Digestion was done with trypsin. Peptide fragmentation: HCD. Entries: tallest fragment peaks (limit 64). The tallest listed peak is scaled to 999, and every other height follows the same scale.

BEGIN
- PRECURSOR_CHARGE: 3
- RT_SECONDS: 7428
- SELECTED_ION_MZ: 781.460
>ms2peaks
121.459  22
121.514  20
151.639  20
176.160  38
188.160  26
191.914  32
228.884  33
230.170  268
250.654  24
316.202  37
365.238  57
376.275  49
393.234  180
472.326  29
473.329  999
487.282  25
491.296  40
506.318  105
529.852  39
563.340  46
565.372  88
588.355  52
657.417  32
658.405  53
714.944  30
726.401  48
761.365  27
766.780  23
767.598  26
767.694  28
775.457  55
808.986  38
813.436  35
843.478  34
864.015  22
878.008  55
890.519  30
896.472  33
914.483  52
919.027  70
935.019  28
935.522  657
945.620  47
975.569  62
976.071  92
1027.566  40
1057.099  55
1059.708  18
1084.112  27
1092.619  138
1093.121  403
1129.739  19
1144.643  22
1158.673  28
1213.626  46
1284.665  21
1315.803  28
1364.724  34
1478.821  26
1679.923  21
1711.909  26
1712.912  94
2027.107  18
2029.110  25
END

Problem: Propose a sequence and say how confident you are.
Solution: [TMT6plex]-YLGYSTIGEAIK[TMT6plex]DPK[TMT6plex] (99%)

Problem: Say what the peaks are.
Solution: 230.170 whole tag | 365.238 a1 | 376.275 y1 | 393.234 b1 | 473.329 y2 | 506.318 b2 | 529.852 y5²⁺ | 563.340 b3 | 565.372 y6²⁺ | 588.355 y3 | 657.417 internal-AIK[TMT6plex]D | 658.405 y8²⁺ | 714.944 y9²⁺ | 726.401 b4 | 775.457 precursor-H2O³⁺ | 808.986 y11²⁺ | 813.436 b5 | 878.008 b12²⁺ | 890.519 y12²⁺ | 896.472 b6-H2O | 914.483 b6 | 919.027 y13²⁺ | 935.522 b13²⁺ | 945.620 y4 | 975.569 y14²⁺ | 976.071 y14²⁺ isotope | 1027.566 b7 | 1129.739 y6 | 1213.626 b9 | 1284.665 b10 | 1315.803 y8

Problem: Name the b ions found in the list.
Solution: b1, b2, b3, b4, b5, b6, b7, b9, b10, b12 and b13.

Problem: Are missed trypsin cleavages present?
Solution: Cleavage did not occur after K12; the total is 1.